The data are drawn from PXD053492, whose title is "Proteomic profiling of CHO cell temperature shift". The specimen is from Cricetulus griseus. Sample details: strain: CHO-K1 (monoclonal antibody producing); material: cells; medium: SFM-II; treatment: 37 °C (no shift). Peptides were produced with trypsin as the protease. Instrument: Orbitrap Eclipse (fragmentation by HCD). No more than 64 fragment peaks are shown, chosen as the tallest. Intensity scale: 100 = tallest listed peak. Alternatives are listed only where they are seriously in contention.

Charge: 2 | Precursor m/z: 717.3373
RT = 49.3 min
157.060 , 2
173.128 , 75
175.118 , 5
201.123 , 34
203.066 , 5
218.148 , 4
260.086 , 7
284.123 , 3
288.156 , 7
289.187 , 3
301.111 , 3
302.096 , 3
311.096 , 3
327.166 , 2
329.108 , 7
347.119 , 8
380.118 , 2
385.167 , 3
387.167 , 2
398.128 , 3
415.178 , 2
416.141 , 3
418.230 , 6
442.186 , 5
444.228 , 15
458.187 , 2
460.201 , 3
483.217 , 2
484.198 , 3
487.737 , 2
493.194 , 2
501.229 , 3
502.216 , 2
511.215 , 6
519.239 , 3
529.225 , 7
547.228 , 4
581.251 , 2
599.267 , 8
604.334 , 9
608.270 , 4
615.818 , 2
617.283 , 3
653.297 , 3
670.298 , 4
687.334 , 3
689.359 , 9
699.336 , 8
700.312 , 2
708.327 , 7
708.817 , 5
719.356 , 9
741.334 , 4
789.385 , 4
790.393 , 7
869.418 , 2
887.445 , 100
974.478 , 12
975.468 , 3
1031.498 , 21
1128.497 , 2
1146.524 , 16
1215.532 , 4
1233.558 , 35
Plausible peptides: {"SLSDGSPADSVEAAK": "very high, 99%"}
Calculated mass: 1432.6682 Da
Error: -5.7 ppm
Share of listed intensity explained: 74%
Protein match: Nucleosome assembly protein 1-like 4 (Nap1l4, A0A8C2MEZ2)
Position in protein: 5-19
Organism: Cricetulus griseus
Order taken from the database: S1-L2, S10-V11, A14-K15
Interpreted peaks: y2 at 218.148, y3 at 289.187, y4 at 418.230, y6 at 604.334, y7 at 719.356, y8 at 790.393, y9 at 887.445, y9^2+ at 444.228, y10 at 974.478, y11 at 1031.498, y12 at 1146.524, y13 at 1233.558, y13^2+ at 617.283, b2 at 201.123, b3 at 288.156, b5 at 460.201, b4-18 at 385.167, b6-18 at 529.225, a2 at 173.128, int SD at 203.066, int SDG at 260.086, int PAD at 284.123, int SDGS at 347.119, int PADSVE at 599.267